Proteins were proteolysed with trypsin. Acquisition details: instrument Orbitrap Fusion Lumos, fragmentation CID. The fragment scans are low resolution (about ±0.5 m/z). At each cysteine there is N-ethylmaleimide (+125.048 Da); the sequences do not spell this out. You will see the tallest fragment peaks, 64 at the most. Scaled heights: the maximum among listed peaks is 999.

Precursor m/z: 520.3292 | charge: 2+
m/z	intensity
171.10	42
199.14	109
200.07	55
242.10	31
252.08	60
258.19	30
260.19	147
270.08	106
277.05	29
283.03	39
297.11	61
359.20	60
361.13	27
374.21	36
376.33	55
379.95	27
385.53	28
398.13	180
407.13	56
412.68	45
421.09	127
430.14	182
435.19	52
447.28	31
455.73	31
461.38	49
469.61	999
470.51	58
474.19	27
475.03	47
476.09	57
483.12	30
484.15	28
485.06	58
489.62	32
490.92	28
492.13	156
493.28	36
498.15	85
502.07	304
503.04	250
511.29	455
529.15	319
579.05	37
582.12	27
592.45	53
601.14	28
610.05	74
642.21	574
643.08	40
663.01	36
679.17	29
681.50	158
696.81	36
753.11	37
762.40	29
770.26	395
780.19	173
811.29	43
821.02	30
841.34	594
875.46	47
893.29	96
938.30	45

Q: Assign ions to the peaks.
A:
260.19	y2
359.20	y3
430.14	y4
529.15	y5
642.21	y6
770.26	y7
841.34	y8
421.09	y8++
938.30	y9
469.61	y9++
199.14	b2
270.08	b3
398.13	b4
610.05	b6
780.19	b8
893.29	b9
252.08	b3-H2O
379.95	b4-H2O
762.40	b8-H2O
875.46	b9-H2O
171.10	a2
511.29	precursor-H2O++
643.08	y6 13C

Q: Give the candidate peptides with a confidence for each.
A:
1. TPAQIVAVLK, probability 0.99